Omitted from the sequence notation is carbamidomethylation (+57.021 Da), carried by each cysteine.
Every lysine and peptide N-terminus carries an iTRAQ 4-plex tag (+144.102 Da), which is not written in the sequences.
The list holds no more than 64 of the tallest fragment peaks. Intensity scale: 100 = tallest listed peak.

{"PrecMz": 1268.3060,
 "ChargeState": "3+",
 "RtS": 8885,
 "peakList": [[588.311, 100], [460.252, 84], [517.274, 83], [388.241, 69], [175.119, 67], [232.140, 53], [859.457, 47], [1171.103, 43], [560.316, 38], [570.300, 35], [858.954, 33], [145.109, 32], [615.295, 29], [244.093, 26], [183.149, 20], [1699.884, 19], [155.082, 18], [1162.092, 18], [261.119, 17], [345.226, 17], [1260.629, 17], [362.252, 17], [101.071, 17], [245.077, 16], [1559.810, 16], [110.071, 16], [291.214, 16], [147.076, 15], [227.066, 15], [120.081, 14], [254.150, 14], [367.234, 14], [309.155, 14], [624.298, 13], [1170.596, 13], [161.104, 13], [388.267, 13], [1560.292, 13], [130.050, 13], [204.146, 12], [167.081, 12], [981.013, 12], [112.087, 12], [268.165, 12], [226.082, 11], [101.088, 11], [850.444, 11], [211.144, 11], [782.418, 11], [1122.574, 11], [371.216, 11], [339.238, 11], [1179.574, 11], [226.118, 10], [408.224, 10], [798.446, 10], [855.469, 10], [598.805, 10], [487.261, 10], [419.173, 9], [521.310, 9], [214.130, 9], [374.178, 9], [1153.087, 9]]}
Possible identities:
1) SLDGAPIGVVDQS[Phospho]PPGEGSVPGPGVISYTTIQDGRR [0.90]
Monoisotopic mass: 3801.8696 Da
Precursor error: +7.0 ppm
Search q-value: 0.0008
From protein: Band 4.1-like protein 2 (Epb41l2, O70318)
Location: 543-578
Neutral mass: 3801.896 Da
Order not shown by the fragments: P6-I7, V9-S13, P14-V20, P21-I26, S27-D33, G34-R35
What each peak is: 101.07 (immonium Q) | 112.09 (immonium R-NH3) | 145.11 (tag ion) | 155.08 (int(PG)) | 175.12 (y_1) | 183.15 (int(PI-CO)) | 204.15 (a_1) | 211.14 (int(PI)) | 214.13 (int(GR)) | 226.12 (int(GAP)) | 232.14 (b_1) | 244.09 (int(DQ)) | 254.15 (int(VPG)) | 268.17 (int(PIG)) | 309.16 (int(PGPG)) | 345.23 (b_2) | 367.23 (int(PIGV)) | 371.22 (y_3-NH3) | 388.24 (y_3) | 408.22 (int(PGPGV)) | 460.25 (b_3) | 517.27 (b_4) | 521.31 (int(PGPGVI)) | 560.32 (a_5) | 570.30 (b_5-H2O) | 588.31 (b_5) | 598.81 (y_10 2+) | 798.45 (b_7) | 850.44 (y_16-NH3 2+) | 855.47 (b_8) | 858.95 (y_16 2+) | 859.46 (y_16 2+ isotope) | 1162.09 (y_23-NH3 2+) | 1170.60 (y_23 2+) | 1179.57 (y_10-NH3) | 1559.81 (b_15-H3PO4) | 1699.88 (y_16-NH3)

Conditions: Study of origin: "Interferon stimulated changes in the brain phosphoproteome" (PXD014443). The sample derives from Mus musculus. Sample details: material: primary astrocytes; extract: singly phosphorylated peptides; fraction: 2. The digestion used trypsin. Instrument | Q Exactive.